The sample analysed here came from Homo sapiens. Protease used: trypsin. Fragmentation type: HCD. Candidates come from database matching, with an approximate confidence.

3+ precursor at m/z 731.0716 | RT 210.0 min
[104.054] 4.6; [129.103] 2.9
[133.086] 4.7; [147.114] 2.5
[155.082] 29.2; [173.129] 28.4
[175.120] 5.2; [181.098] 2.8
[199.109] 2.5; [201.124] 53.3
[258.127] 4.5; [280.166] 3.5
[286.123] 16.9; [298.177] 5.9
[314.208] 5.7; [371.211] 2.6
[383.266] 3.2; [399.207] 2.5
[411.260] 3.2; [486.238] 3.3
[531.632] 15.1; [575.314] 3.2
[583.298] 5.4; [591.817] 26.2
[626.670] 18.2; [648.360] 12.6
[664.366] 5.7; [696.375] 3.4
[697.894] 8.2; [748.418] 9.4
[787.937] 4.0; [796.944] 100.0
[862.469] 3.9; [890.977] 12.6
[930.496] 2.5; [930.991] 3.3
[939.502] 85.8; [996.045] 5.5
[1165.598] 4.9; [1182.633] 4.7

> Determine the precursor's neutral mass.
2190.193 Da [(m/z − 1.00728) × 3].

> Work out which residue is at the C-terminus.
The residue is arginine (R).

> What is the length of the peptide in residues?
Residue count: 20.

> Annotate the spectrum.
  175.120 y1 +R
  1182.633 y10
  591.817 y10^2+
  648.360 y11^2+ +I
  697.894 y12^2+ +V
  748.418 y13^2+ +T
  796.944 y14^2+ +P
  862.469 y15^2+ +M
  890.977 y16^2+ +G
  939.502 y17^2+ +P
  626.670 y17^3+
  996.045 y18^2+ +I
  664.366 y18^3+
  201.124 b2 +TV
  314.208 b3 +I
  411.260 b4 +P
  696.375 b7 +GMP
  1165.598 y10-NH3
  583.298 y10-NH3^2+
  787.937 y14-H2O^2+
  930.496 y17-H2O^2+
  930.991 y17-NH3^2+
  173.129 a2
  383.266 a4
  155.082 int(PG)
  181.098 int(PT-H2O)
  199.109 int(PT)
  280.166 int(PTV-H2O)
  286.123 int(PGM)
  298.177 int(PTV)
  399.207 int(IPGM)
  104.054 M immonium

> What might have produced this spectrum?
TVIPGMPTVIPPGLTREQER
Confidence: 0.99